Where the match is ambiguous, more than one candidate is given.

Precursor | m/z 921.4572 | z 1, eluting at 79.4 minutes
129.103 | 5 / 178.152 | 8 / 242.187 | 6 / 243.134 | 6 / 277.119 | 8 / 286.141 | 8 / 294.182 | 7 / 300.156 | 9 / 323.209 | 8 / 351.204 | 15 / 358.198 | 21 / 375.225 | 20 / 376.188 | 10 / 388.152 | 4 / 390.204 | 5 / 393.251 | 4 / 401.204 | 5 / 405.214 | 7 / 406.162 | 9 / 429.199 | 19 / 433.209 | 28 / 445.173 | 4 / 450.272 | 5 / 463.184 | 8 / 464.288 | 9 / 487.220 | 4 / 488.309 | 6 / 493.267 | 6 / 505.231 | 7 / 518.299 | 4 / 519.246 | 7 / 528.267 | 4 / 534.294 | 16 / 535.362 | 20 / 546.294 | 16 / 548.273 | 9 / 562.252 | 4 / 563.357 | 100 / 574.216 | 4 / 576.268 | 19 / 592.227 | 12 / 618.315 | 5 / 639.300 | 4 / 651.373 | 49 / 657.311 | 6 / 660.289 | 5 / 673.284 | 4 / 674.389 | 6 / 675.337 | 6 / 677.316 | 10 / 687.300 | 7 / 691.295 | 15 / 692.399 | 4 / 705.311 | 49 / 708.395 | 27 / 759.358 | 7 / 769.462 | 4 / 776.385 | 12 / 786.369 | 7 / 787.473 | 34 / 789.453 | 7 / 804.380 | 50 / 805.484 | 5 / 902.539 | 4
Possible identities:
* LEGEFDLV, probability 60%
* GEIEFEVV, probability 30%
Different peptides fit this precursor.
Observed mass: 920.450 Da
Assigned peaks for the first candidate: 493.267 y4, 243.134 b2, 300.156 b3, 429.199 b4, 576.268 b5, 691.295 b6, 804.380 b7, 673.284 b6-H2O, 786.369 b7-H2O, 401.204 a4, 548.273 a5, 776.385 a7

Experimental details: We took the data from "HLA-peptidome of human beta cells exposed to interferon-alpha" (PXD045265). The sample was taken from Homo sapiens. Recorded for this sample: strain: ECN90 beta-cell line; material: pancreatic beta cells; treatment: interferon-alpha; fraction: odd HPLC fractions pool. There was no protease digestion in this experiment. Source instrument: Q Exactive HF.